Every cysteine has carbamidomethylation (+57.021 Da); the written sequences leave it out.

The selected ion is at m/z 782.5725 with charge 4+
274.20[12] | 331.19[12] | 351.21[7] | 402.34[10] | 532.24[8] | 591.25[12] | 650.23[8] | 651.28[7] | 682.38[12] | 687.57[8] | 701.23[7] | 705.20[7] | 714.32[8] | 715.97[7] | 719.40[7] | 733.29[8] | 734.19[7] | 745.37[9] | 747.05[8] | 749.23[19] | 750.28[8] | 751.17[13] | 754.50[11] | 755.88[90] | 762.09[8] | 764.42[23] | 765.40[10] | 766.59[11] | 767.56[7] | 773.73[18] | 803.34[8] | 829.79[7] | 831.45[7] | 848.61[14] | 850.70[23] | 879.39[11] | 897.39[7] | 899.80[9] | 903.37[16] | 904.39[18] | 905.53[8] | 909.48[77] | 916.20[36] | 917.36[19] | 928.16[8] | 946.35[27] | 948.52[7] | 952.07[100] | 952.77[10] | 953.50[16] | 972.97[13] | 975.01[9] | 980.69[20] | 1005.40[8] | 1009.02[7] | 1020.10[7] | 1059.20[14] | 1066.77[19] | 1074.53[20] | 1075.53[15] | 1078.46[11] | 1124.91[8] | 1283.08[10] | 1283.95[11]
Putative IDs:
#1 LCGACGNFDGDQTNDWHDSQEKPAM(ox)EK as its M+1 isotope (0.90)
Cleavages seen: 15 of 26
Species: Homo sapiens
Order taken from the database: G6-N7, F8-D9, G10-D11, T13-N14, D15-H17, S19-Q20, P23-K27
Identified fragments: b2 = 274.20 | b3 = 331.19 | b4 = 402.34 | y9^2+ = 532.24 | y5 = 591.25 | y6 = 719.40 | b7 = 733.29 | b14-18^2+ = 747.05 | b14^2+ = 755.88 | y7-17 = 831.45 | y7 = 848.61 | b16-18^2+ = 897.39 | y23^3+ = 909.48 | y15^2+ = 916.20 | y25^3+ = 952.07 | b17^2+ = 975.01 | y16^2+ = 980.69 | y26^3+ = 1005.40 | y18^2+ = 1066.77 | y22^2+ = 1283.08

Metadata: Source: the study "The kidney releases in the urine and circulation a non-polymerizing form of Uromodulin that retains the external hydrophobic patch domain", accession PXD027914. Taxonomy: Homo sapiens. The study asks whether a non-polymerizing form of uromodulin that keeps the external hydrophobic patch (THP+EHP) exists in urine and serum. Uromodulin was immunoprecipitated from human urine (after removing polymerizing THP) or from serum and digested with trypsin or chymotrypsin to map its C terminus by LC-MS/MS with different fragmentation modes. Recorded for this sample: method: Orbitrap Fusion Lumos, trypsin digest, CID. Enzymatic digestion was performed using trypsin. The experiment used CID for fragmentation. Fragment masses are of low resolution, good to about 0.5 m/z.